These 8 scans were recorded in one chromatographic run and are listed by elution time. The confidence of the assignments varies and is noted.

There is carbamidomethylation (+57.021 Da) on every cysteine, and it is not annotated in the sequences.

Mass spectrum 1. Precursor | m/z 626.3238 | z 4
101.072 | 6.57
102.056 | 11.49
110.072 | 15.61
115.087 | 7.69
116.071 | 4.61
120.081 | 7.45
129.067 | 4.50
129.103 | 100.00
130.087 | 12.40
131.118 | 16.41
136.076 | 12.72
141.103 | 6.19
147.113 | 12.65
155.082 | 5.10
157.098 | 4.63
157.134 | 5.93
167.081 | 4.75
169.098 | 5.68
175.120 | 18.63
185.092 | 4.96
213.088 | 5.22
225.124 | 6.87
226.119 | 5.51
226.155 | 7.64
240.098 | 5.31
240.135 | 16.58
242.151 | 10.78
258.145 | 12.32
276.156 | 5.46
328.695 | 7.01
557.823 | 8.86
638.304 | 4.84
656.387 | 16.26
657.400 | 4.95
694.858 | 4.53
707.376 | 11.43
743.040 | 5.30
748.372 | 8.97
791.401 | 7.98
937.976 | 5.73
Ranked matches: {"LQEEKTQEKIQEEERKAEEK": "90%"}
Precursor mass error: +2.1 ppm
Protein's organism: Homo sapiens
Assignments:
m/z 101.07: imm(Q)
m/z 102.06: imm(E)
m/z 129.10: y1-H2O
m/z 130.09: y1-NH3
m/z 147.11: y1
m/z 225.12: b2-NH3
m/z 242.15: b2
m/z 258.15: y2-H2O
m/z 276.16: y2
m/z 694.86: y11++
m/z 743.04: b18+++
m/z 937.98: y15++

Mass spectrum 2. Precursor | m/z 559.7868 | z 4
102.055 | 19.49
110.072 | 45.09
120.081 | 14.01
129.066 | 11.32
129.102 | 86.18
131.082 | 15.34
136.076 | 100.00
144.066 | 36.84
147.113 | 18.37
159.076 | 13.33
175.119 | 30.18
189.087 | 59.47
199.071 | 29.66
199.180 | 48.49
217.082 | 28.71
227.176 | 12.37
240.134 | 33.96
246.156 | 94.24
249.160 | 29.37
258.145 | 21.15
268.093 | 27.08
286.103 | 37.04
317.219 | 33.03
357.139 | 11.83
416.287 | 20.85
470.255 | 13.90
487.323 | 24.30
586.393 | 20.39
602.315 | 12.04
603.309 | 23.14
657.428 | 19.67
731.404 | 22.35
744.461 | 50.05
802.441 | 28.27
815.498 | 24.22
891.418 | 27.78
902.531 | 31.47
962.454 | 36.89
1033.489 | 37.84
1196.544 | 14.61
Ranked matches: {"LYKEELEQTYHAKLEN[+0.9840]AR": "90%"}
Precursor mass error: +0.4 ppm
Protein's organism: Homo sapiens
Assignments:
m/z 102.06: imm(E)
m/z 110.07: imm(H)
m/z 136.08: imm(Y)
m/z 175.12: y1
m/z 246.16: y2
m/z 249.16: a2
m/z 470.26: y8++
m/z 602.32: y10++
m/z 603.31: y5
m/z 731.40: y6
m/z 802.44: y7

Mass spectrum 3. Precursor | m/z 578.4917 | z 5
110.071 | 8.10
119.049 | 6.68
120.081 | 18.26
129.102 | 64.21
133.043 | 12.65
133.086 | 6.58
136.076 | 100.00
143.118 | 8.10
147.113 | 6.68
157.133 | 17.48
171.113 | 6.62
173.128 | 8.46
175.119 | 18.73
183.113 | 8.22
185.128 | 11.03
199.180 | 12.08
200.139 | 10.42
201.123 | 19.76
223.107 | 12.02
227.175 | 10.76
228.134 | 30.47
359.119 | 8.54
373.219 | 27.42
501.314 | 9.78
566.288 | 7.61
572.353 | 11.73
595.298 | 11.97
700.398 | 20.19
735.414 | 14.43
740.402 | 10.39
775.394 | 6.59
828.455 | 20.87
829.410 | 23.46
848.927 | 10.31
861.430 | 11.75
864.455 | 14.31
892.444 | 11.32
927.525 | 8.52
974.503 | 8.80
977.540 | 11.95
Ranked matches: {"AKASLN[+0.9840]GADIYSGCCTLKIEYAKPTR": "90%"}
Precursor mass error: +0.5 ppm
Protein's organism: Homo sapiens
Assignments:
m/z 133.04: imm(C(cam))
m/z 136.08: imm(Y)
m/z 173.13: internal SL-CO
m/z 175.12: y1
m/z 183.11: b2-NH3
m/z 200.14: b2
m/z 201.12: internal SL
m/z 359.12: internal N[+0.9840]GAD
m/z 373.22: y3
m/z 501.31: y4
m/z 566.29: y14+++
m/z 572.35: y5
m/z 595.30: y15+++
m/z 735.41: y6
m/z 740.40: y12++
m/z 829.41: b9
m/z 848.93: y14++
m/z 864.46: y7
m/z 892.44: y15++
m/z 977.54: y8

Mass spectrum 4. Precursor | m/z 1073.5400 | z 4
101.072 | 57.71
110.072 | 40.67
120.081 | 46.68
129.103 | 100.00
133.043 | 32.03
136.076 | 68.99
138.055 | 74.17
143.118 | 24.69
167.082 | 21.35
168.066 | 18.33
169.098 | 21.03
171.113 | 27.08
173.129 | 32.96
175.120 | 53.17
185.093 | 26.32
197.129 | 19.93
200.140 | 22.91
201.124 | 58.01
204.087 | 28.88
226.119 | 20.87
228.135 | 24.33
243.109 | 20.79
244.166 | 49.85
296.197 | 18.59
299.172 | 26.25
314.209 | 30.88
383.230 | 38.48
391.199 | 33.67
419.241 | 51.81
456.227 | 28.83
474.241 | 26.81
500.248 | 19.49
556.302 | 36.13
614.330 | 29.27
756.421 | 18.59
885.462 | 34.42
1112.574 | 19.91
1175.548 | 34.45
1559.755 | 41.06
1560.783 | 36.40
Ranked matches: {"VAQNSPSVENIQTSQAEQAKPLQEDILMQNIETVHPFR with an M+1 precursor": "15%", "VAQNSPSVEN[+0.9840]IQTSQAEQAKPLQEDILMQNIETVHPFR": "10%", "VAQNSPSVENIQTSQAEQAKPLQEDILMQ[+0.9840]NIETVHPFR": "5%", "VAQNSPSVENIQTSQ[+0.9840]AEQAKPLQEDILMQNIETVHPFR": "5%"}
Assignments for the first candidate:
m/z 101.07: imm(Q)
m/z 110.07: imm(H)
m/z 120.08: imm(F)
m/z 143.12: a2
m/z 171.11: b2
m/z 175.12: y1
m/z 299.17: b3
m/z 419.24: y3
m/z 500.25: b5
m/z 556.30: y4
m/z 756.42: y6
m/z 885.46: y7

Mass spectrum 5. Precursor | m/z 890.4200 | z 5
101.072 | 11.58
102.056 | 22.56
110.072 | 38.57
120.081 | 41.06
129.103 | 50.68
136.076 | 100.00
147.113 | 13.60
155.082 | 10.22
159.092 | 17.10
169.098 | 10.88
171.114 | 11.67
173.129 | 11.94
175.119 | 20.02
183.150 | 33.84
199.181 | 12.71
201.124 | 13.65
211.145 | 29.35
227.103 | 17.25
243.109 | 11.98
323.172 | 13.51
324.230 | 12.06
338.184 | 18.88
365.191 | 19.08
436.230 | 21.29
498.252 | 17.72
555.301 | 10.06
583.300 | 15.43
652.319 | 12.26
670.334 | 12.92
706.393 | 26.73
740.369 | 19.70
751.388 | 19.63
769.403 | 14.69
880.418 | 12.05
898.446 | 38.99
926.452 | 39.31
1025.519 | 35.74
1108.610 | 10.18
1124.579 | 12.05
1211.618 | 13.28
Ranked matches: {"NLHAFSVEPLLIYPTHYTGDDGYVSDTETSVVWNNEHVK with an M+1 precursor": "90%"}
Protein's organism: Homo sapiens
Assignments:
m/z 102.06: imm(E)
m/z 110.07: imm(H)
m/z 120.08: imm(F)
m/z 129.10: y1-H2O
m/z 136.08: imm(Y)
m/z 147.11: y1
m/z 159.09: imm(W)
m/z 183.15: internal PL-CO
m/z 211.15: internal PL
m/z 227.10: internal EP
m/z 324.23: internal PLL
m/z 365.19: b3
m/z 436.23: b4
m/z 498.25: b9++
m/z 555.30: a5
m/z 583.30: b5
m/z 652.32: b6-H2O
m/z 670.33: b6
m/z 740.37: y6
m/z 751.39: b7-H2O
m/z 769.40: b7
m/z 898.45: b8
m/z 926.45: y7
m/z 1025.52: y8
m/z 1124.58: y9
m/z 1211.62: y10

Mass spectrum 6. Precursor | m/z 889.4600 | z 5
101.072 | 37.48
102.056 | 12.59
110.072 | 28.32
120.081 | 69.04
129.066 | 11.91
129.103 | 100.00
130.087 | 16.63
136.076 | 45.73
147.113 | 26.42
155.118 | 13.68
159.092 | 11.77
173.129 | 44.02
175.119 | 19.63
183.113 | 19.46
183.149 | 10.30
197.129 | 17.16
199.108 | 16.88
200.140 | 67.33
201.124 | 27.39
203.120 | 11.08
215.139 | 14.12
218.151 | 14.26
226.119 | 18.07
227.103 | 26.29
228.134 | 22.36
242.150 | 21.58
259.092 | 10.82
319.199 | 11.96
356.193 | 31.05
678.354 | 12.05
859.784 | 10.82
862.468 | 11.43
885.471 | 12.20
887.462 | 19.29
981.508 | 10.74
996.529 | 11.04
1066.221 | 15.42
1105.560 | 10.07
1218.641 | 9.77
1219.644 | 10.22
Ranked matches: {"NLQLFMENKQPEDDLFDRLNTGILNKHLQDLMEGLTAK with an M+1 precursor": "80%"}
Assignments:
m/z 101.07: imm(Q)
m/z 102.06: imm(E)
m/z 110.07: imm(H)
m/z 120.08: imm(F)
m/z 129.10: y1-H2O
m/z 130.09: y1-NH3
m/z 147.11: y1
m/z 197.13: internal LT-H2O
m/z 199.11: internal PE-CO
m/z 200.14: a2
m/z 201.12: y2-NH3
m/z 215.14: internal LT
m/z 218.15: y2
m/z 226.12: internal QP
m/z 227.10: internal PE
m/z 228.13: b2
m/z 242.15: internal LQ
m/z 319.20: y3
m/z 356.19: b3
m/z 678.35: y12++
m/z 862.47: y8
m/z 1066.22: y28+++
m/z 1105.56: y10
m/z 1218.64: y11
m/z 1219.64: y11 isotope

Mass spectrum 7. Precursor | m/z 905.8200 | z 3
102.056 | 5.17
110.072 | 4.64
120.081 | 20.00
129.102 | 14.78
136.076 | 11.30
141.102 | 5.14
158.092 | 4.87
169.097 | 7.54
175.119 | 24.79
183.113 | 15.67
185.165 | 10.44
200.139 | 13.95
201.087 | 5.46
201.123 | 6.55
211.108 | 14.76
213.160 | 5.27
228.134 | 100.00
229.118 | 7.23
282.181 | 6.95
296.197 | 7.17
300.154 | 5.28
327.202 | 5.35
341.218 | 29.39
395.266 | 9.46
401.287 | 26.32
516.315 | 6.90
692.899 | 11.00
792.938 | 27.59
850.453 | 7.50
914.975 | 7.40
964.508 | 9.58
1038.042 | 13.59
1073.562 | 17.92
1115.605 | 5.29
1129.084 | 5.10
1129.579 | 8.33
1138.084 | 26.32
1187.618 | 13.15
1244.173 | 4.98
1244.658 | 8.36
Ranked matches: {"LNLVEAFVEDAELRQTLQEDLLR with an M+1 precursor": "90%"}
Protein's organism: Homo sapiens
Assignments:
m/z 102.06: imm(E)
m/z 120.08: imm(F)
m/z 158.09: y1-NH3
m/z 175.12: y1
m/z 185.17: internal LV-CO
m/z 200.14: a2
m/z 201.09: internal EA
m/z 201.12: internal VE-CO
m/z 211.11: b2-NH3
m/z 213.16: internal LV
m/z 228.13: b2
m/z 229.12: internal VE
m/z 300.15: internal VEA
m/z 327.20: internal NLV
m/z 341.22: b3
m/z 401.29: y3
m/z 516.32: y4
m/z 692.90: y11++
m/z 792.94: y13++
m/z 850.45: y14++
m/z 914.98: b16++
m/z 964.51: y16++
m/z 1038.04: y17++
m/z 1073.56: y18++
m/z 1115.61: y9
m/z 1129.08: y19-H2O++
m/z 1129.58: y19-NH3++
m/z 1138.08: y19++
m/z 1187.62: y20++

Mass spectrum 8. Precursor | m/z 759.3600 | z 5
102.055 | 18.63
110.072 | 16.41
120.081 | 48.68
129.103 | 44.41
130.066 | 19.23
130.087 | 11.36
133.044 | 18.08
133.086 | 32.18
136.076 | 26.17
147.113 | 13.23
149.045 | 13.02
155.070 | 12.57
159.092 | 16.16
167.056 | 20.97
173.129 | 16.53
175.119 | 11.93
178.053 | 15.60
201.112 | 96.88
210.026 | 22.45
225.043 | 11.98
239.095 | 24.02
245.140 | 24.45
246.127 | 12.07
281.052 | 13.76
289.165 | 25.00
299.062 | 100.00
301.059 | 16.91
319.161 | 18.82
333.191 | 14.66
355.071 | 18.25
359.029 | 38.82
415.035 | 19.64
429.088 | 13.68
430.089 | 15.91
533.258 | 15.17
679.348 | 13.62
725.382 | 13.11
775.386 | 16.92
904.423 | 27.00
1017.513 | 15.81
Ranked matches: {"KRVDVEESEASSSVSISHSASATGN[+0.9840]VCIEEIDVDGK": "55%"}
Assignments:
m/z 102.06: imm(E)
m/z 110.07: imm(H)
m/z 129.10: y1-H2O
m/z 130.09: y1-NH3
m/z 133.04: imm(C(cam))
m/z 147.11: y1
m/z 319.16: y3
m/z 533.26: y5
m/z 775.39: y7
m/z 904.42: y8
m/z 1017.51: y9

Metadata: Biological source: Homo sapiens. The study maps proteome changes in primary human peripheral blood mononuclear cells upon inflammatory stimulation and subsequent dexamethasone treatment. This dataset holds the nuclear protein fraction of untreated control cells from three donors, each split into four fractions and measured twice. Enzyme used for proteolysis: trypsin. Note that fragmentation was by HCD.